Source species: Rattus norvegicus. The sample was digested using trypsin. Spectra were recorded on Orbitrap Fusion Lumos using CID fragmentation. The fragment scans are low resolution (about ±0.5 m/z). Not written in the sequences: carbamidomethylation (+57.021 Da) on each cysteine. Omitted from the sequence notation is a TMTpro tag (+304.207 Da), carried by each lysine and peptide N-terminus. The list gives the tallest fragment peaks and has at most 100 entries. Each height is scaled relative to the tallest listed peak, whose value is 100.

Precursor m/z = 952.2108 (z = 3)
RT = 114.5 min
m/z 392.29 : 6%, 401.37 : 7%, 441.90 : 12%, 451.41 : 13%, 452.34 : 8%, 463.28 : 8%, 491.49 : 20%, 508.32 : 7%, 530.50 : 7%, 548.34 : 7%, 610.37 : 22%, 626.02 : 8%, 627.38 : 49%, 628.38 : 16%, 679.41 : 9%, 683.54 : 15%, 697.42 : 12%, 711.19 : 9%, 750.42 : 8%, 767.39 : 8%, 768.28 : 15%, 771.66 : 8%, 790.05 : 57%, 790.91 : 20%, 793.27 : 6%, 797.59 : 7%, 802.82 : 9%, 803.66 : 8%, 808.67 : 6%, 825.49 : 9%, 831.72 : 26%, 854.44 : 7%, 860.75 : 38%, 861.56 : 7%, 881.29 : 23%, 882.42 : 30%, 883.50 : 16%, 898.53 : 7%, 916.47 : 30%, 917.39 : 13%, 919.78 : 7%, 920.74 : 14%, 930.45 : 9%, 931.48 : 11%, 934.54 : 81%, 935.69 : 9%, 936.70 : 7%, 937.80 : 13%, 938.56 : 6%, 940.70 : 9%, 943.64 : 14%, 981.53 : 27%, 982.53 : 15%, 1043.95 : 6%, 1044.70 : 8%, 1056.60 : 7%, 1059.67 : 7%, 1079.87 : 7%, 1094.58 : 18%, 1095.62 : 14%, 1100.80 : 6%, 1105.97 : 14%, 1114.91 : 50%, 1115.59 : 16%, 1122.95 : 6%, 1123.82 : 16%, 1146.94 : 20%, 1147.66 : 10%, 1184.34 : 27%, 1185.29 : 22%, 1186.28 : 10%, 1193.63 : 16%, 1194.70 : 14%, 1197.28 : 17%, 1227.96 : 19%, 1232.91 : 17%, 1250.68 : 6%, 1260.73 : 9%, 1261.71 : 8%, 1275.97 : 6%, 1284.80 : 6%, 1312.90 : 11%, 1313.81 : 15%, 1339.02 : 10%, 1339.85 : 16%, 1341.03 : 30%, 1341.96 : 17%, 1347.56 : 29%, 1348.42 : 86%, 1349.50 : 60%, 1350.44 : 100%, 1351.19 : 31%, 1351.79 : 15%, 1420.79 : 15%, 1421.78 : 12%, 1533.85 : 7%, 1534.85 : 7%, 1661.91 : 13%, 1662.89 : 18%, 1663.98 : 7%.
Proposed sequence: SAFSAGGVLVGALCNSKPELLR
Est. probability: 99%
Modifications: only the fixed ones
Chemical formula: C114[13C]14H214N30[15N]4O36S
Error: +2.6 ppm
Share of listed intensity explained: 36%
Bonds covered: 18 of 21
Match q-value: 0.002
Taxon: Rattus norvegicus
Residues the ladder does not order: N15-S16, P18-E19
Fragment assignments:
- b17^2+, 1114.91
- y5, 627.38
- b21^2+, 1341.03
- b7, 882.42
- b8, 981.53
- y12^2+, 831.72
- y13^2+, 881.29
- b3, 610.37
- b19^2+, 1227.96
- b9, 1094.58
- b10, 1193.63
- y5 isotope, 628.38
- b7 isotope, 883.50
- b5, 768.28
- y9, 1420.79
- b8 isotope, 982.53
- b9 isotope, 1095.62
- b10 isotope, 1194.70
- y12, 1661.91
- y14^2+, 937.80
- y9 isotope, 1421.78
- b4, 697.42
- b6, 825.49
- y8, 1260.73
- b4-H2O, 679.41
- y11^2+, 802.82
- b11^2+, 626.02
- b2, 463.28
- y10^2+, 767.39
- b5-H2O, 750.42
- y8 isotope, 1261.71
- b16^2+, 898.53
- y6, 1059.67
- y10, 1533.85
- y10 isotope, 1534.85
- y18^2+, 1079.87
- a7, 854.44
- y3, 401.37
- b1, 392.29
- b11, 1250.68